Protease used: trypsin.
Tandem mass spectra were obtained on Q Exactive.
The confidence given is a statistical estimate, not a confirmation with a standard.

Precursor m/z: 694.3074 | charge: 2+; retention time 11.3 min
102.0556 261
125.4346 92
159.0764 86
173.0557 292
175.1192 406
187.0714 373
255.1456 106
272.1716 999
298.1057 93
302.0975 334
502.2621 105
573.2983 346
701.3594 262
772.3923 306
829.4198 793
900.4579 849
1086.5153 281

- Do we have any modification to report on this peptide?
  None to report.

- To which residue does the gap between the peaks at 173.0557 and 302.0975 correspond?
  Between the peaks lies a gap of 129.0418, matching glutamate (E), for which the residue mass is 129.0426.

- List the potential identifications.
  DGEGEAGAQATEPR
ID confidence: 0.99

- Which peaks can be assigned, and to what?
  175.1192 → y1
272.1716 → y2
502.2621 → y4
573.2983 → y5
701.3594 → y6
772.3923 → y7
829.4198 → y8
900.4579 → y9
1086.5153 → y11
173.0557 → b2
302.0975 → b3
255.1456 → y2-17
159.0764 → internal-GE-28
187.0714 → internal-GE
102.0556 → immonium E

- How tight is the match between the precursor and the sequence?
  Theoretical m/z 694.3079; mass error -0.7 ppm.

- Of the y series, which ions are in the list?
  y1, y2, y4, y5, y6, y7, y8, y9 and y11.

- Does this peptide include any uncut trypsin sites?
  None present.